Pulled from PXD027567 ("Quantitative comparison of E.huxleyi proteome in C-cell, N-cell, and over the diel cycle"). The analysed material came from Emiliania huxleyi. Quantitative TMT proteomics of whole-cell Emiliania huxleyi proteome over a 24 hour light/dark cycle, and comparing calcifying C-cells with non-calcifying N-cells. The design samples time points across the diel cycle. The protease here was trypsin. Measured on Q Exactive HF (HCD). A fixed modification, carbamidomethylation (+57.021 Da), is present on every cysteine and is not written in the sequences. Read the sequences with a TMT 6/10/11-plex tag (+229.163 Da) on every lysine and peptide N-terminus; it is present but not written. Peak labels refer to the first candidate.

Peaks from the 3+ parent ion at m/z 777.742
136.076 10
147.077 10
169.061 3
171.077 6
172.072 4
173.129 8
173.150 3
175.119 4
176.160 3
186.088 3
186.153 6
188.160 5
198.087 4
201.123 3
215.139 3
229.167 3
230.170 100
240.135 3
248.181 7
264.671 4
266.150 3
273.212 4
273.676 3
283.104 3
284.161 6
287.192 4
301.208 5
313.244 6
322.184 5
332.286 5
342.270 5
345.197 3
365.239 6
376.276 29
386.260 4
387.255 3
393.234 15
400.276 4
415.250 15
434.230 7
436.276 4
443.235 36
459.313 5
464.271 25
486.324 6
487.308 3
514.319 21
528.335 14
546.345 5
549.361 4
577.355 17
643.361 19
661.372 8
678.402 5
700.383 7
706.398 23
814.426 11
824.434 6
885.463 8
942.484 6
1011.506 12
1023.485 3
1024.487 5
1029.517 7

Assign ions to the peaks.
imm. Y 136.076, intact tag 230.170, b1 287.192, y1 376.276, a2 387.255, b2 415.250, y2-CH4SO 459.313, a3 486.324, b3 514.319, y3-CH4SO 546.345, b4 643.361, y4-CH4SO 661.372, b5 700.383, b6 814.426, y5-CH4SO 824.434, b7 885.463, b8 942.484, b9-H2O 1011.506, b9 1029.517

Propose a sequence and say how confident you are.
GQVEGNAGSLTSLYDSM[Oxidation]K - 0.90

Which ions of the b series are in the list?
b1, b2, b3, b4, b5, b6, b7, b8 and b9.

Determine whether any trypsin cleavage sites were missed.
None present.